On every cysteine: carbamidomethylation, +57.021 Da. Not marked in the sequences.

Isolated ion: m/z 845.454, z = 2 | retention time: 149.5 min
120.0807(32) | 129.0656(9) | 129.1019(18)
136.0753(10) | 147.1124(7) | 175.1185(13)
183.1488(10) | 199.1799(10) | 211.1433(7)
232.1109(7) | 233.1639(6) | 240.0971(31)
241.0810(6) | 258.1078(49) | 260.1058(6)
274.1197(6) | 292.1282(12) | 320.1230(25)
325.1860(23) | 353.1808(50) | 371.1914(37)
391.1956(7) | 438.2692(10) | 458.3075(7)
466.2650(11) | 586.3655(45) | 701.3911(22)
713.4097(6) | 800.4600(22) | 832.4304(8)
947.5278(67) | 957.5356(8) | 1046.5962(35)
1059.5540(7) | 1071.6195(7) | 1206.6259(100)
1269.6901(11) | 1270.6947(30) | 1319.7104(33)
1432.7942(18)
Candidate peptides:
#1 EQLICVFVDQGLLR [0.50]
#2 EQIICVFVDQGLLR [0.50]
Precursor neutral mass: 1688.893 Da
Fragment assignments (top candidate): y10 at 1206.6259, y8 at 947.5278, b3-H2O at 353.1808, b2 at 258.1078, y5 at 586.3655, b3 at 371.1914, y9 at 1046.5962, y11 at 1319.7104, imm F at 120.0807, b2-H2O at 240.0971, y7 at 800.4600, y6 at 701.3911, y12 at 1432.7942, y1 at 175.1185, b4-H2O at 466.2650, y4 at 458.3075, int. CV-CO at 232.1109, int. CV at 260.1058, b2-NH3 at 241.0810, int. IC at 274.1197

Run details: Experimental condition: organism: microbial mat metagenome (Epsilon- and Gammaproteobacteria); material: filamentous microbial biofilm; setting: shallow-water marine gas vent, about 3 m depth; extract: total protein, Laemmli buffer and urea, in-gel trypsin digest; method: label-free nanoLC-MS/MS, C18, Q Exactive HF, data-dependent acquisition. Digestion enzyme: trypsin.